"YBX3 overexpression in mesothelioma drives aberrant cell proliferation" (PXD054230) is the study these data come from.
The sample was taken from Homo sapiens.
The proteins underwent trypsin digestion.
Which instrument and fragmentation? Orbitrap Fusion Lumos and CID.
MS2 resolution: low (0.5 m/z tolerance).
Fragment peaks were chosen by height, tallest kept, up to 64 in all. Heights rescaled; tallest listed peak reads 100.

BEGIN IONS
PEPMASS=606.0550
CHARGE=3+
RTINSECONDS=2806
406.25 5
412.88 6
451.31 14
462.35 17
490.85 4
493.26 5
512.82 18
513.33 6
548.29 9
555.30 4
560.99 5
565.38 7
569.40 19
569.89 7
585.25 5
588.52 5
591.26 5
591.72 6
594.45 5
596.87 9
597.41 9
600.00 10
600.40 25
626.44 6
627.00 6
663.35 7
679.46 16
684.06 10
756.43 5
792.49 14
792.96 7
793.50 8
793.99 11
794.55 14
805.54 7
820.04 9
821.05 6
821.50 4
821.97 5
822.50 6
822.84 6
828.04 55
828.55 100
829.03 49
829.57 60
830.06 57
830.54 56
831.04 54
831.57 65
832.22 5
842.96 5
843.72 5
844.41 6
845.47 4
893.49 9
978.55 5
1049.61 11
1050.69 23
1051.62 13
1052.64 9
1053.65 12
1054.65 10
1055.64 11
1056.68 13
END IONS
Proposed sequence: [+304.2071]-SK[+304.2071]VTINNK[+304.2071]
Match probability: 0.90
PTMs: a TMTpro tag on the N-terminus, a TMTpro tag on K2 and a TMTpro tag on K8
Elemental formula: C62[13C]21H145N15[15N]6O22
Theoretical neutral mass: 1815.1400 Da
Share of listed intensity explained: 16%
Bonds covered: 5 of 7
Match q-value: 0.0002
Precursor neutral mass: 1815.143 Da
Stretches of unproven order: S1-V3
Labelled peaks: 451.31 -> y1 | 462.35 -> b3^2+ | 512.82 -> b4^2+ | 548.29 -> y2-NH3 | 565.38 -> y2 | 569.40 -> b5^2+ | 600.40 -> p-H2O^3+ | 626.44 -> b6^2+ | 679.46 -> y3 | 792.49 -> y4 | 893.49 -> y5